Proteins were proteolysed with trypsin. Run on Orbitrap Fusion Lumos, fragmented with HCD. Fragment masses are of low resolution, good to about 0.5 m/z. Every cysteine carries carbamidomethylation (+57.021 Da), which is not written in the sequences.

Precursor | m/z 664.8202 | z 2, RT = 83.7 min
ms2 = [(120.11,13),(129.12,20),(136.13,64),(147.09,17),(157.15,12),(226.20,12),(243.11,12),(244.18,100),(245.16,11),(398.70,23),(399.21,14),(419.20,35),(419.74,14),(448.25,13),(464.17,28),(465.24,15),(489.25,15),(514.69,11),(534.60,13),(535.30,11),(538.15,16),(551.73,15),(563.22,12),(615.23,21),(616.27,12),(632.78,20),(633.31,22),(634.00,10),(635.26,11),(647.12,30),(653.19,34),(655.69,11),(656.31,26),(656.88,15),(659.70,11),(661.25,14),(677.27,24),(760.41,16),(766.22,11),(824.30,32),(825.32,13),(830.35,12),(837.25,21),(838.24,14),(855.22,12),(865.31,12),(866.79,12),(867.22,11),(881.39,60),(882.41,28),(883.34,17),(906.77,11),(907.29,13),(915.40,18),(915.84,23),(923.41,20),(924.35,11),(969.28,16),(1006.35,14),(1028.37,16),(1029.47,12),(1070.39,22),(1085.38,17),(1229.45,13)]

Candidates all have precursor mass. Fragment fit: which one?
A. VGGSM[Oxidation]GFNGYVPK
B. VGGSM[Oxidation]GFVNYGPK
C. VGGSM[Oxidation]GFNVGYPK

VGGSM[Oxidation]GFNVGYPK, labeled C. A count of matched b and y ions gives 14 for A, 14 for B and 16 for C.

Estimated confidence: near certain
Fragment assignments:
147.09,y1
244.18,y2
464.17,y4
563.22,y5
677.27,y6
824.30,y7
881.39,y8
1028.37,y9
514.69,y9^2+
1229.45,y12
615.23,y12^2+
157.15,b2
448.25,b5
766.22,b8
865.31,b9
1085.38,b11
129.12,a2 or y1-H2O
655.69,precursor-H2O^2+
120.11,imm F
136.13,imm Y
825.32,y7 isotope
882.41,y8 isotope
1029.47,y9 isotope